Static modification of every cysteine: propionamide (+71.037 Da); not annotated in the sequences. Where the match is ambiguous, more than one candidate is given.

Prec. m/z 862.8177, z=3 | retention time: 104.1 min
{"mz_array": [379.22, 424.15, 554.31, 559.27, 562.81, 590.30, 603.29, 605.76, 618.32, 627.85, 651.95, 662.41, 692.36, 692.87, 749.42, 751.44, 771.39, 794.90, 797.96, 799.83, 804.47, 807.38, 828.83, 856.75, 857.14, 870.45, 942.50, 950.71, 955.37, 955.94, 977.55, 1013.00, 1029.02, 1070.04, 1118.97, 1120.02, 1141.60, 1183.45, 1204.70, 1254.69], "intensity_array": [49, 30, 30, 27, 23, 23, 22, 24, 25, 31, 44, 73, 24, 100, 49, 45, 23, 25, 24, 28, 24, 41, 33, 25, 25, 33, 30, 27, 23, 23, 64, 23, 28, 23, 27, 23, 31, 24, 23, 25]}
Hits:
1. KIENLEALTELEILDISFNLLR	highly likely, 90%
Elemental formula: C117H196N28O37
Theoretical neutral mass: 2585.4316 Da
Bonds covered: 6 of 21
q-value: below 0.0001
Protein: Protein phosphatase 1 regulatory subunit 7 (PPP1R7, Q15435)
Species: Homo sapiens
Order not fixed by the main ion series: K1-E10, D15-I16, F18-R22
Matched peaks: {"b11^2": 627.85, "y5": 662.41, "b12^2": 692.36, "y6": 749.42, "precursor-NH3^3": 857.14, "y8": 977.55, "b10": 1141.60, "b11": 1254.69}

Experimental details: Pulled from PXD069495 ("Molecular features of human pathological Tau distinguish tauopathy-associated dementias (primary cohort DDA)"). Sample organism: Homo sapiens. Experimental condition: material: cerebral cortex; clinical group: Alzheimer disease; extract: sarkosyl-insoluble fraction. For digestion, trypsin was used. Data acquired on timsTOF Pro.